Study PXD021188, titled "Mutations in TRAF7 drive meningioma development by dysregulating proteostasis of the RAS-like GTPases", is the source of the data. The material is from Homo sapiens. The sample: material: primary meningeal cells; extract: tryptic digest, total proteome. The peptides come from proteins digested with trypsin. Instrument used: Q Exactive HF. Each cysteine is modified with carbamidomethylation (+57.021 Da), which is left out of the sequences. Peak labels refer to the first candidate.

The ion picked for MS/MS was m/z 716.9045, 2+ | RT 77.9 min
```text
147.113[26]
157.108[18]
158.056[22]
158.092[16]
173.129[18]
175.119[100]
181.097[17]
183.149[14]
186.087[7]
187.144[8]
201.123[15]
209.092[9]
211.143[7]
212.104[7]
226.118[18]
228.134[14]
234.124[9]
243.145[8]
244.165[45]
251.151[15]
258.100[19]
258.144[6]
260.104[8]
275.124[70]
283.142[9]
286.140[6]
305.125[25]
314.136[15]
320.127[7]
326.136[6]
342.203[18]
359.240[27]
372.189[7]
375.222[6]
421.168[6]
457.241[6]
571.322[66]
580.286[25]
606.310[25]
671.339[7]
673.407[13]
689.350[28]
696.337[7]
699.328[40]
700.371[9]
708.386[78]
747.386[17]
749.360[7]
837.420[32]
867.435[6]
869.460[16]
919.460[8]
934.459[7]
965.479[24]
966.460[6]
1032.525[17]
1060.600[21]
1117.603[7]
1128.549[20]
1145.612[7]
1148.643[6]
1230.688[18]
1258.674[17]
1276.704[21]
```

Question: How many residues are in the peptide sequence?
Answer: 11 residues in total.

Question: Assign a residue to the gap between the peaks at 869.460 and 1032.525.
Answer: Difference 163.065, in line with tyrosine (Y) (residue mass 163.063).

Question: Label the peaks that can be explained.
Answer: 175.119: y1, 1148.643: y9, 1276.704: y10, 869.460: b7, 1032.525: b8, 1145.612: b9, 157.108: y1-18, 158.092: y1-17, 708.386: prec-17^2, 457.241: internal-TNQL

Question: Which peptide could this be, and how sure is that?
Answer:
1. RQTNQLQYLLR, probability 99%

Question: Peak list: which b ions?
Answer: b7, b8 and b9.

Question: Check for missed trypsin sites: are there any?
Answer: The missed-cleavage count is 1, with no cut after R1.

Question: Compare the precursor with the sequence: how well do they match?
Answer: Taking 716.9046 as the calculated m/z, the error equals -0.1 ppm.

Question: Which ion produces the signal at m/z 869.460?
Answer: The peak at m/z 869.460 comes from b7, that is, the first 7 residues (RQTNQLQ), charge 1+.